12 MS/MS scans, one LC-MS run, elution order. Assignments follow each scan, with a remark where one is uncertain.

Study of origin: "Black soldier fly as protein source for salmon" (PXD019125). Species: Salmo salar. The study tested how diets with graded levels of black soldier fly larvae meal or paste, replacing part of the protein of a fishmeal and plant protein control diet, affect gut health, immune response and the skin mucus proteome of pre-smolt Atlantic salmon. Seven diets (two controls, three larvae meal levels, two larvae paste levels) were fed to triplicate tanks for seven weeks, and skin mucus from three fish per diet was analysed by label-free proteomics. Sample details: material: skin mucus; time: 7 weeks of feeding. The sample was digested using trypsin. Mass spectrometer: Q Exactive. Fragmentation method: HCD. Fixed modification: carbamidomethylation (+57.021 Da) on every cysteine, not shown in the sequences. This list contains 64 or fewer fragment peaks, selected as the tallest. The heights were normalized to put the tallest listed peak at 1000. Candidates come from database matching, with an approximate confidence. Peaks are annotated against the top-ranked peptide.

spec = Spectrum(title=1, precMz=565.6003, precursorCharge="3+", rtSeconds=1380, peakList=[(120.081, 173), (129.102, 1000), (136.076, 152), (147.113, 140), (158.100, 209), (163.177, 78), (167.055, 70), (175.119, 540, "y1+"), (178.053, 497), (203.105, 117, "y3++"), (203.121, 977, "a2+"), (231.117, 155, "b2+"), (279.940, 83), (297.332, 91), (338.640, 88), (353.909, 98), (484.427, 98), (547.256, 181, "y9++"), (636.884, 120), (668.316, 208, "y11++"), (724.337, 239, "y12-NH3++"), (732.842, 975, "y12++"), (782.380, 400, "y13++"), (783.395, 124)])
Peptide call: MVELERDNTAMTER 0.90

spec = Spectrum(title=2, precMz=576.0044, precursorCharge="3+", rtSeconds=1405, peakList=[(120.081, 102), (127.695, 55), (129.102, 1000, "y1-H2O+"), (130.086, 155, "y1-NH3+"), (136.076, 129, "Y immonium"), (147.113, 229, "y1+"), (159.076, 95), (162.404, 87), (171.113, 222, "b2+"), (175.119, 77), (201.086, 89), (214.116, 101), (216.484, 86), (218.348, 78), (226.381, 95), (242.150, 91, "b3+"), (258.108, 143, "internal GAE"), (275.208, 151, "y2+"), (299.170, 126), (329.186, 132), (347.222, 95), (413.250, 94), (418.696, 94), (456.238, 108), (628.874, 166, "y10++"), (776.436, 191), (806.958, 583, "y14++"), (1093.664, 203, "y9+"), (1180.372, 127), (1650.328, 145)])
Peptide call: IGAEVYHNLKNVIKK 0.98

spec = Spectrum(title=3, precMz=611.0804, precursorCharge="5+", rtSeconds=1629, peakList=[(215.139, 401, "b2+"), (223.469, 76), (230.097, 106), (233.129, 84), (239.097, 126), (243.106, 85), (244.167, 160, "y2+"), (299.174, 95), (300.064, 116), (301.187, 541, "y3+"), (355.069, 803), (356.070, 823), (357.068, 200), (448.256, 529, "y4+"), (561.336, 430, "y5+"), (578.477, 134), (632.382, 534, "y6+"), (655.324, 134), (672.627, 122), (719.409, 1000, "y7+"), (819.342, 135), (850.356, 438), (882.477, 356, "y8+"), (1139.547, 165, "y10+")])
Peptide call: TLSAGSHAEHDGKPYCNSPCYSALFGPK 0.90

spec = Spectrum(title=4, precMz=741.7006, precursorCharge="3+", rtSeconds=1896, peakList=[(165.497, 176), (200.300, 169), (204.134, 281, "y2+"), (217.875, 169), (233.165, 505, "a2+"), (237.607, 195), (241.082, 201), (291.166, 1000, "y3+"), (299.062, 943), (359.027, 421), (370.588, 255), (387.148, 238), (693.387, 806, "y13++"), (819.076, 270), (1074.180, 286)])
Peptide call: LFQECCPQSTDRVVLVSGK 0.60; something unlisted 0.40

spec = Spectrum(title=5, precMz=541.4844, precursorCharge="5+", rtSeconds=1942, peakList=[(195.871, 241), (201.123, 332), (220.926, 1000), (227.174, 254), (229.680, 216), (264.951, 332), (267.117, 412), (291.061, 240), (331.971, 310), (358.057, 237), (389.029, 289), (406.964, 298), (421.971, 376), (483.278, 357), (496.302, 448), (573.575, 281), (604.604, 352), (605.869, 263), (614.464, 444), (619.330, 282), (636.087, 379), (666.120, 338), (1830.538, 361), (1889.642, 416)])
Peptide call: not identified

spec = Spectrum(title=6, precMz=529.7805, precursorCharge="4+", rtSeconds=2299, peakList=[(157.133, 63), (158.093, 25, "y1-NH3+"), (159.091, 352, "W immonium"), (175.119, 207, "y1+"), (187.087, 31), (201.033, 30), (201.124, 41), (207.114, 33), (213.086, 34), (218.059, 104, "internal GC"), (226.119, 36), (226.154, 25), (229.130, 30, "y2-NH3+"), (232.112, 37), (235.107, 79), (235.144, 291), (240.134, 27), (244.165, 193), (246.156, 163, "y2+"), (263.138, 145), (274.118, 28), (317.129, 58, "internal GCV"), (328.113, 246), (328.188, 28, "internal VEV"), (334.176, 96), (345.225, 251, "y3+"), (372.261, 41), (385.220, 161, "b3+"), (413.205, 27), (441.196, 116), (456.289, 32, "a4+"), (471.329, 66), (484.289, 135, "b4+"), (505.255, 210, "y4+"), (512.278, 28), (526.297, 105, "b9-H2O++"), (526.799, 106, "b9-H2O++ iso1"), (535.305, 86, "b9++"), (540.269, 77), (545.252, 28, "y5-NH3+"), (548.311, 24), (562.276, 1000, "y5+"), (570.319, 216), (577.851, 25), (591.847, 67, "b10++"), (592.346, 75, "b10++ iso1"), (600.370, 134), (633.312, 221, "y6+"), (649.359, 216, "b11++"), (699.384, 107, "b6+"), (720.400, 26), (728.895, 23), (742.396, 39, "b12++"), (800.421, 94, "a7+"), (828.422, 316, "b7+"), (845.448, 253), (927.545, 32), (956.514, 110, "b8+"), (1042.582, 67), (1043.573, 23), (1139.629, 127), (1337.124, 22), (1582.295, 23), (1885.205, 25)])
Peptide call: RVEVSQEKLLDWAGCVAR 0.99
Further peaks fit a co-eluting peptide: VYALPDDLVEVKPK, charge 3, m/z 529.30; its peaks: y2+ 244.165, b2+ 263.138, b3+ 334.176, y3+ 372.261, y4+ 471.329, y5+ 600.370, y9+ 1042.582, y10+ 1139.629

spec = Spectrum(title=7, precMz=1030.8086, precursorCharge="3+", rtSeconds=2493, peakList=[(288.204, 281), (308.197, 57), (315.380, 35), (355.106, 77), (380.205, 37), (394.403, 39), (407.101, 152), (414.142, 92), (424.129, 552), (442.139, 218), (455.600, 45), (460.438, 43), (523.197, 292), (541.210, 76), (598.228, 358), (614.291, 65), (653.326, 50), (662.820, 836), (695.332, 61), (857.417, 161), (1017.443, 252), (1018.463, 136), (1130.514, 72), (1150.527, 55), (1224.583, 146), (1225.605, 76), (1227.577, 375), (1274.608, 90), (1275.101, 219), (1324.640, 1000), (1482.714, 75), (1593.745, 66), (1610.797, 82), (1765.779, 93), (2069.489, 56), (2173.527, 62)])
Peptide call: unknown

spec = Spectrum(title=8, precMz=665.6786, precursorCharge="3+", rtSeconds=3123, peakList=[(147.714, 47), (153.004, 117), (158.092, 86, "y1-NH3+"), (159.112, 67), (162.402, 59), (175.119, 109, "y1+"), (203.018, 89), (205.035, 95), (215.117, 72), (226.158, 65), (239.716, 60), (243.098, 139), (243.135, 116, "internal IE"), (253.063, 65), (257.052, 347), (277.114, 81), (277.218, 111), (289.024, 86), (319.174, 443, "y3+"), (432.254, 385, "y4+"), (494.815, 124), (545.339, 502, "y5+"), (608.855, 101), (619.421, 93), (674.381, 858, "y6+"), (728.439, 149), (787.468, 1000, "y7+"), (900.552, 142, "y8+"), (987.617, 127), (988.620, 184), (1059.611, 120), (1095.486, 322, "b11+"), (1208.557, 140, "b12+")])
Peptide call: AM[Oxidation]KGFGTDEAAIIEILGSR 0.45; AMKGFGTDESAIIELLGSR 0.40
Different peptides fit this precursor.

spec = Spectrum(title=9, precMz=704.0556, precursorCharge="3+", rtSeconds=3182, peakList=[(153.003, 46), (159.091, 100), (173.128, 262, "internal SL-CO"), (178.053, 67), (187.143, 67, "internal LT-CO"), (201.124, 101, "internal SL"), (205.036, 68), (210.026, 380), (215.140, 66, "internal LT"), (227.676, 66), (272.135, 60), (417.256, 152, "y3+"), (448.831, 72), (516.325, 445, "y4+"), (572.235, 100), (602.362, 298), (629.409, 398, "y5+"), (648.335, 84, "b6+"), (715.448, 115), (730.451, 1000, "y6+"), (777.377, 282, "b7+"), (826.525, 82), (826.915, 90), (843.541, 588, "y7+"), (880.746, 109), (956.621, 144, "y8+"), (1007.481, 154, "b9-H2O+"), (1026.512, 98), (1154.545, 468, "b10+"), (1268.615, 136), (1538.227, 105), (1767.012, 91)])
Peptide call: KFGDSLEFTELLTLVNRK 0.90

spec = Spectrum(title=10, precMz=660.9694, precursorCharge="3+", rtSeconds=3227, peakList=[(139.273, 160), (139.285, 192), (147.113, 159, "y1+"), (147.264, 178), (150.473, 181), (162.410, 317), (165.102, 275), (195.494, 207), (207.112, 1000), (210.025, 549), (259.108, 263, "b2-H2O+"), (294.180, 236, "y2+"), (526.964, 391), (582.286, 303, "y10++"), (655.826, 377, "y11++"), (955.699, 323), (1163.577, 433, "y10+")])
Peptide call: [Acetyl]-SFCSFFGGEVFKDHFK 0.90

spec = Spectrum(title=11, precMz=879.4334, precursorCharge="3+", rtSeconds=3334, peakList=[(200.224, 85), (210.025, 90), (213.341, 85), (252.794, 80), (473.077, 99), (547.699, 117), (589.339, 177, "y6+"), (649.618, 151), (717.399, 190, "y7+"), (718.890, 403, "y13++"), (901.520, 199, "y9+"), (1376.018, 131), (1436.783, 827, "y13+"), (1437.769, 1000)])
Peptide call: MSNYDTDLFIPYFQAIQKGTGAR 0.60; something unlisted 0.40

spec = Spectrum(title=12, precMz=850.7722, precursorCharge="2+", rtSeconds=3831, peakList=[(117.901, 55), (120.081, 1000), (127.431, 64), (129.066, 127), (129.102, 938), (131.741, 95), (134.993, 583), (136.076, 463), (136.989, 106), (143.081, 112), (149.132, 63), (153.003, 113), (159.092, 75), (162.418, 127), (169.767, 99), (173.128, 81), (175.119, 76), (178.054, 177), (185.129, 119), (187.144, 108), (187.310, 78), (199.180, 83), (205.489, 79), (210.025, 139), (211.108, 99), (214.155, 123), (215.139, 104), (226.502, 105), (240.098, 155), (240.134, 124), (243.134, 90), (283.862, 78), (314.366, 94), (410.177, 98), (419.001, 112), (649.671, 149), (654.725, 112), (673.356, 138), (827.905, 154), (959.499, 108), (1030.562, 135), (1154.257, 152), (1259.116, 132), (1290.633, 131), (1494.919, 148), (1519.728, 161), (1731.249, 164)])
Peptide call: not identified